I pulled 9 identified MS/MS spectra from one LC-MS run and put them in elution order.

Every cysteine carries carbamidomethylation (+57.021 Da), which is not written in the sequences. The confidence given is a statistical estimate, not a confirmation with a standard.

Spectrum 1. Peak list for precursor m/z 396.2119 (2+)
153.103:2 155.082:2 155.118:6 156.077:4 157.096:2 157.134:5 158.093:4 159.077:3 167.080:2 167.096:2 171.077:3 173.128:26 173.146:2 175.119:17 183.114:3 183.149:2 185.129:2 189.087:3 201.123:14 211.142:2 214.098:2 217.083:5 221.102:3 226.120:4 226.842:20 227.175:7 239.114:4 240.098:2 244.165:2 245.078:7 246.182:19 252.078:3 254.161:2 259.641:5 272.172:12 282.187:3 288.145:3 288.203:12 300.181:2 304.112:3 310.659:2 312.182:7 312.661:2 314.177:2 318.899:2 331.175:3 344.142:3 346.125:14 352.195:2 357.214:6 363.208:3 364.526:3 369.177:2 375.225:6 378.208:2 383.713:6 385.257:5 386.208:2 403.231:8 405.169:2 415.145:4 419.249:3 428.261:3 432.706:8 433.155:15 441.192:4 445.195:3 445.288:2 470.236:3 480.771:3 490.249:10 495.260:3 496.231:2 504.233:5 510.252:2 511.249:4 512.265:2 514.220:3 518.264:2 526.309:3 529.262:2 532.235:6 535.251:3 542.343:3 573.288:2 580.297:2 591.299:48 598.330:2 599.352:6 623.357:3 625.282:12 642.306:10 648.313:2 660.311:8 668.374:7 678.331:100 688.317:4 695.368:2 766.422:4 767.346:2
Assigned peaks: 173.13 (a2) | 183.11 (b2-H2O) | 201.12 (b2) | 246.18 (y2) | 304.11 (internal STD) | 346.13 (internal TDE) | 357.21 (y3-H2O) | 375.23 (y3) | 433.16 (internal STDE) | 445.20 (internal TDEV) | 490.25 (y4) | 573.29 (y5-H2O) | 591.30 (y5) | 678.33 (y6)
Sequence: LSTDEVK
Assignment confidence: 0.99
Modified residues: none | Monoisotopic mass: 790.4072 Da | Share of listed intensity explained: 43% | Protein match: Translation initiation factor IF-2 (infB, P0A706)

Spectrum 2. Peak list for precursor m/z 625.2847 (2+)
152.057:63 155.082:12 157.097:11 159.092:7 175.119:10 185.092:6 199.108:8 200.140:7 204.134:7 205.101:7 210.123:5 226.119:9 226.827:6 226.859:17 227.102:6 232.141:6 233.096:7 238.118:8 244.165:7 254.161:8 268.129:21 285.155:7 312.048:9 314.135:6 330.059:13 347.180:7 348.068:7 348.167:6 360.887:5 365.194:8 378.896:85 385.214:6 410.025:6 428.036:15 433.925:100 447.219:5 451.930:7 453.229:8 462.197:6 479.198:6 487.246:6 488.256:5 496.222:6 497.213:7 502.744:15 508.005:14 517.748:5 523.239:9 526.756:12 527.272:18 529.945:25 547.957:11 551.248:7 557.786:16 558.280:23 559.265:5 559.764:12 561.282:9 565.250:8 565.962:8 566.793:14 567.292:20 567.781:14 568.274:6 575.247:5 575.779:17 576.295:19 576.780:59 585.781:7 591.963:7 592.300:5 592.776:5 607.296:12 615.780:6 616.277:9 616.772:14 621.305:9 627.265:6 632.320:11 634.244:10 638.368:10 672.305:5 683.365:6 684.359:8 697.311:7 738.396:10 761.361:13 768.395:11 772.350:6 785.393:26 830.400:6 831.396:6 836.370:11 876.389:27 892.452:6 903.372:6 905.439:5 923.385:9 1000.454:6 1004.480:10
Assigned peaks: 159.09 (imm(W)) | 502.74 (y9++) | 551.25 (y10-NH3++) | 559.76 (y10++) | 561.28 (y5) | 616.28 (prec-H2O++) | 616.77 (prec-NH3++) | 632.32 (y6) | 761.36 (y7) | 876.39 (y8) | 1004.48 (y9)
Sequence: MNKDEAGGNWK
Assignment confidence: 0.90
Modified residues: none | Monoisotopic mass: 1248.5557 Da | Share of listed intensity explained: 11% | Protein match: UPF0337 protein YjbJ (yjbJ, P68207)

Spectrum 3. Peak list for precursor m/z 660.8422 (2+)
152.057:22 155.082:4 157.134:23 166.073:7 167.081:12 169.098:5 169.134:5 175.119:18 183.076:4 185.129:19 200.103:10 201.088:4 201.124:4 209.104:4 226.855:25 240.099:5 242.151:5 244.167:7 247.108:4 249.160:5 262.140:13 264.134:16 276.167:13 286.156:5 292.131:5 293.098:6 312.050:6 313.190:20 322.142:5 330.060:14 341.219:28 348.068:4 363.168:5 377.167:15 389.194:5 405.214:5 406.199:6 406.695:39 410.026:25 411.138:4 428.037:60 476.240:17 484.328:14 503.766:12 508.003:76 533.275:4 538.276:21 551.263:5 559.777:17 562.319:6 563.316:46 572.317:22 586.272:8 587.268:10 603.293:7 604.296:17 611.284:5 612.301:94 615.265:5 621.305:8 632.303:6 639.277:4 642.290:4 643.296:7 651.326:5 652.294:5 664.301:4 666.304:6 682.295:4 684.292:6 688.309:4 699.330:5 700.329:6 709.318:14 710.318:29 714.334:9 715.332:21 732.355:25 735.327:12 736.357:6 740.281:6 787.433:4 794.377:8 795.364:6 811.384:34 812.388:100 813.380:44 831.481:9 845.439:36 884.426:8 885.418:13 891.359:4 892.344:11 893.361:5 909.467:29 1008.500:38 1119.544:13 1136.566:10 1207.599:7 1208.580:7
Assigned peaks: 157.13 (a2) | 185.13 (b2) | 262.14 (y2) | 313.19 (b3) | 363.17 (internal AQY) | 377.17 (y3) | 405.21 (internal QYI) | 476.24 (y4) | 533.28 (internal QYIQ) | 559.78 (y9-H2O++) | 572.32 (b5-NH3) | 587.27 (y5-NH3) | 604.30 (y5) | 714.33 (y6-H2O) | 715.33 (y6-NH3) | 732.36 (y6) | 1008.50 (y8) | 1119.54 (y9-NH3) | 1136.57 (y9) | 1207.60 (y10)
Sequence: LAQYIQQVDDK
Assignment confidence: 0.99
Modified residues: none | Monoisotopic mass: 1319.6721 Da | Share of listed intensity explained: 21% | Protein match: Chain length determinant protein (wzzB, P76372)

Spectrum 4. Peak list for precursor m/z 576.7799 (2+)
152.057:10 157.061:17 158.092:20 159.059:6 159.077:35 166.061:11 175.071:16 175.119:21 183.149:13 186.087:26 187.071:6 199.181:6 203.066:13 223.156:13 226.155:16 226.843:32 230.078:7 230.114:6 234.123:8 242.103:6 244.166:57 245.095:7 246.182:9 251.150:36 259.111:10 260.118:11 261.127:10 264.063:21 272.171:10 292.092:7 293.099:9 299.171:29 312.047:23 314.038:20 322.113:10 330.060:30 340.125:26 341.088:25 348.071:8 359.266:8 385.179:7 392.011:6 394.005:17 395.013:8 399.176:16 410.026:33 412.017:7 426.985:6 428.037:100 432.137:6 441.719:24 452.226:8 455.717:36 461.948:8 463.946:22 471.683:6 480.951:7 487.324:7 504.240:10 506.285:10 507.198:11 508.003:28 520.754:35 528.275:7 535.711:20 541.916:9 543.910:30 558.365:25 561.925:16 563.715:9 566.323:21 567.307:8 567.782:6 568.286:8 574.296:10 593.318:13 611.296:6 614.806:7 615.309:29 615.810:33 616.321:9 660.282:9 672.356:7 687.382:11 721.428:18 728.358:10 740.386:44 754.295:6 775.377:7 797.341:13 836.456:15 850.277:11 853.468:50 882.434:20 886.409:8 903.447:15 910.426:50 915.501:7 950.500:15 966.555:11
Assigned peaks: 175.07 (a2) | 203.07 (b2) | 246.18 (y2) | 359.27 (y3) | 432.14 (b4) | 487.32 (y4) | 558.37 (y5) | 567.78 (prec-H2O++) | 568.29 (prec-H2O++ 13C) | 721.43 (y6) | 836.46 (y7) | 950.50 (y8)
Sequence: SDNDYAQLVK
Assignment confidence: 0.90
Modified residues: none | Monoisotopic mass: 1151.5459 Da | Share of listed intensity explained: 9% | Protein match: Xaa-Pro dipeptidase (pepQ, Q8X8I1)
Likely co-fragmented peptide: NAIIFSPHPR, charge 2, m/z 576.32; its peaks: 175.12 (y1) | 186.09 (b2) | 272.17 (y2) | 299.17 (b3) | 506.29 (y4) | 593.32 (y5) | 740.39 (y6) | 853.47 (y7) | 966.56 (y8)

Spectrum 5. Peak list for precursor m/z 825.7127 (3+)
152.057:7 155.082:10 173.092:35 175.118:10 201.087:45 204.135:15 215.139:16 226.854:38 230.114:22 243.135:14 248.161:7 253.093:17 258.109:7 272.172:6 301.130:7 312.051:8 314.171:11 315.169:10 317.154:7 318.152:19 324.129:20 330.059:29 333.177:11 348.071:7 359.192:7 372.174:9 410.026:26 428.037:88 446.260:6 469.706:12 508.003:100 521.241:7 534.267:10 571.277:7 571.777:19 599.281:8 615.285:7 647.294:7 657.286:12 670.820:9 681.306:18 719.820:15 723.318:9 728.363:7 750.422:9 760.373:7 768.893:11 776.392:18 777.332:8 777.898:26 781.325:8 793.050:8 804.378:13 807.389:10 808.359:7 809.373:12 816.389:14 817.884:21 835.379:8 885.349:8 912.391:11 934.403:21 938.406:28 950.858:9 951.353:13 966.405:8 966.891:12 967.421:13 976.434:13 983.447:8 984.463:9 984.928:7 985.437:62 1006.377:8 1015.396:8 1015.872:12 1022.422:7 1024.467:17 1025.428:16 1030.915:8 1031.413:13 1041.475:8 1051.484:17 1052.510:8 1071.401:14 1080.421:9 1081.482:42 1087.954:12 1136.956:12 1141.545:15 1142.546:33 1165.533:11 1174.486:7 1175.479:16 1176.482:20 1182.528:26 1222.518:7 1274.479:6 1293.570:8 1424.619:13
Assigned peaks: 204.14 (y2) | 253.09 (b2) | 315.17 (y3-H2O) | 324.13 (b3) | 333.18 (y3) | 372.17 (internal EIE) | 446.26 (y4) | 469.71 (b8++) | 534.27 (b5) | 615.29 (internal PLM[Oxidation]QE) | 647.29 (b11++) | 681.31 (b6) | 728.36 (internal PLM[Oxidation]QEI) | 804.38 (y7) | 809.37 (b7) | 938.41 (b8) | 967.42 (y8) | 1024.47 (y9) | 1051.48 (b9) | 1081.48 (y10) | 1165.53 (b10) | 1182.53 (y11) | 1293.57 (b11) | 1424.62 (y13)
Sequence: DHAPLM[Oxidation]QEINQTGGYNDEIEGK
Assignment confidence: 0.99
Modified residues: oxidation on M6 | Monoisotopic mass: 2474.1020 Da | Share of listed intensity explained: 23% | Protein match: ATP synthase subunit alpha (atpA, P0ABB2)

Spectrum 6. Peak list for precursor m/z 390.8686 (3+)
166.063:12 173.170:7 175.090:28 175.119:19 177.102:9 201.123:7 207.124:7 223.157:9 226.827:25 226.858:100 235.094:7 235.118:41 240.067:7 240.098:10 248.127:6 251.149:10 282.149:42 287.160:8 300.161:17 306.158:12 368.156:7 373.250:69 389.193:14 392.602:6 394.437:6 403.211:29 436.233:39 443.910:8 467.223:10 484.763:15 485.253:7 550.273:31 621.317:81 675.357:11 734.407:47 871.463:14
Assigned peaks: 175.09 (a2) | 175.12 (y1) | 207.12 (internal PH-CO) | 223.16 (internal HI-CO) | 235.12 (internal PH) | 251.15 (internal HI) | 306.16 (y2) | 403.21 (y3) | 436.23 (y7++) | 484.76 (y8++) | 550.27 (b5) | 621.32 (b6) | 734.41 (y6) | 871.46 (y7)
Sequence: MAPHIAFPMR
Assignment confidence: 0.99
Modified residues: none | Monoisotopic mass: 1169.5838 Da | Share of listed intensity explained: 49% | Protein match: Aerobic glycerol-3-phosphate dehydrogenase (glpD, P13035)

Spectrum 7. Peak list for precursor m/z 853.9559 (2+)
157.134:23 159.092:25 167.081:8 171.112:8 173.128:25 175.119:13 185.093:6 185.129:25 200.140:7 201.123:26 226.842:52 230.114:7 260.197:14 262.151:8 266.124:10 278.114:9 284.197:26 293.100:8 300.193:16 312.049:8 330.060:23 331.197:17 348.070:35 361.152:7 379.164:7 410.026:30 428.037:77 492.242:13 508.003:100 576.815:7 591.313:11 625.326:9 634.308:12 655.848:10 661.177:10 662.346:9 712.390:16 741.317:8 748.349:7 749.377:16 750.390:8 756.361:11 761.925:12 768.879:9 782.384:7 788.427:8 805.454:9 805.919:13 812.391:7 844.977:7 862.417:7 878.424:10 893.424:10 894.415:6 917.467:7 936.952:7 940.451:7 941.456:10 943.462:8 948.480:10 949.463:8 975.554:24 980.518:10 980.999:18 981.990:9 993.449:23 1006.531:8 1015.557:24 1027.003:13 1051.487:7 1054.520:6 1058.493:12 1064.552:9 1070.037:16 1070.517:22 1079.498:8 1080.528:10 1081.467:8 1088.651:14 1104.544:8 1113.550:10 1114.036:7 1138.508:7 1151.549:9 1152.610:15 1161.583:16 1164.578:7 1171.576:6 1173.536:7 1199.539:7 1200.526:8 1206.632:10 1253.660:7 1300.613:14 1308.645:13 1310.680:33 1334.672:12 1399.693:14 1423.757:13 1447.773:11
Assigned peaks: 173.13 (a2) | 201.12 (b2) | 300.19 (b3) | 634.31 (y5) | 748.35 (y6) | 1104.54 (y10) | 1161.58 (y11) | 1308.65 (y12)
Sequence: SLVVFGGVSINPQMMK
Assignment confidence: 0.90
Modified residues: none | Monoisotopic mass: 1705.8895 Da | Share of listed intensity explained: 9% | Protein match: ATP-dependent RNA helicase RhlE (rhlE, P25888)

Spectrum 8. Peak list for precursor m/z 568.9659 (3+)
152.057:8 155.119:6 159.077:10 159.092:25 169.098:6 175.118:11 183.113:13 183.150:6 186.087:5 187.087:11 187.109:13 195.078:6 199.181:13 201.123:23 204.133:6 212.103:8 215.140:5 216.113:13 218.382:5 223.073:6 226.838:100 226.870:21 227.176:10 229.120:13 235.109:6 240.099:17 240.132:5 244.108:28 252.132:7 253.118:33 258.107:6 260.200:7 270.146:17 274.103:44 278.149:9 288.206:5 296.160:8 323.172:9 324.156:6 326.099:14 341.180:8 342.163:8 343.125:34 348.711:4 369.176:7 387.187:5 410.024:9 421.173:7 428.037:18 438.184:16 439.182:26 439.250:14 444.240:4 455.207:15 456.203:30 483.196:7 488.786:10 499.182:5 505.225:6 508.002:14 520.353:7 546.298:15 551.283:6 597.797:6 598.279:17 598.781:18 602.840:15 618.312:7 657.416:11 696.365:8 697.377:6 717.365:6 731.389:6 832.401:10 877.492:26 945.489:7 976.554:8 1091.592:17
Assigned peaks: 159.09 (imm(W)) | 240.10 (b2-H2O) | 258.11 (b2) | 260.20 (y2) | 439.25 (y7++) | 483.20 (b4-H2O) | 488.79 (y8++) | 520.35 (y4) | 546.30 (y9++) | 602.84 (y10++) | 657.42 (y5) | 877.49 (y7) | 976.55 (y8) | 1091.59 (y9)
Sequence: EQGWLDVGYHFIIK
Assignment confidence: 0.99
Modified residues: none | Monoisotopic mass: 1703.8671 Da | Share of listed intensity explained: 18%

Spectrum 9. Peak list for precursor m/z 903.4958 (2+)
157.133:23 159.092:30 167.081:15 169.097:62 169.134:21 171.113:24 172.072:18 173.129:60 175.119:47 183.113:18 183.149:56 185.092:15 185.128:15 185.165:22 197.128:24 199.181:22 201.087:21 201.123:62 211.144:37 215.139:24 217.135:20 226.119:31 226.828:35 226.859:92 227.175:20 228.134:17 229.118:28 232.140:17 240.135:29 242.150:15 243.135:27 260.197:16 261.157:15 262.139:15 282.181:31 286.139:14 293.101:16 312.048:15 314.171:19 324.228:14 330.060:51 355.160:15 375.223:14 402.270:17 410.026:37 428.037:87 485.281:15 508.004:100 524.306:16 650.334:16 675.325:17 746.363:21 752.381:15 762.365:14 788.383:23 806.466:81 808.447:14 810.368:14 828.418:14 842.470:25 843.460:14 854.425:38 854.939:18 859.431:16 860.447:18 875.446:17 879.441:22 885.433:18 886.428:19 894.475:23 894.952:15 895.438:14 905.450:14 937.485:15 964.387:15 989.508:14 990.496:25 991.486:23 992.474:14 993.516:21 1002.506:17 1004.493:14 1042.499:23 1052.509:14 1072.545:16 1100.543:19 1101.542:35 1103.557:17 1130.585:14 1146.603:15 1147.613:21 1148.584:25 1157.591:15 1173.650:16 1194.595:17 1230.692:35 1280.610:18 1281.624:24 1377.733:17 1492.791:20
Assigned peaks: 173.13 (a2) | 183.11 (b2-H2O) | 201.12 (b2) | 260.20 (y2) | 402.27 (y4) | 894.48 (prec-H2O++) | 1173.65 (y12) | 1230.69 (y13) | 1377.73 (y14) | 1492.79 (y15)
Sequence: TVIDFGCGSGILAIAALK
Assignment confidence: 0.90
Modified residues: only the fixed ones | Monoisotopic mass: 1804.9757 Da | Share of listed intensity explained: 11% | Protein match: Ribosomal protein L11 methyltransferase (prmA, P0A8T3)

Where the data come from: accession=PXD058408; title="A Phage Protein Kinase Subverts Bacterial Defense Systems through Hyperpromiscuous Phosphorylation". The origin of the sample is Escherichia coli. The digestion used trypsin. The fragments were produced by HCD.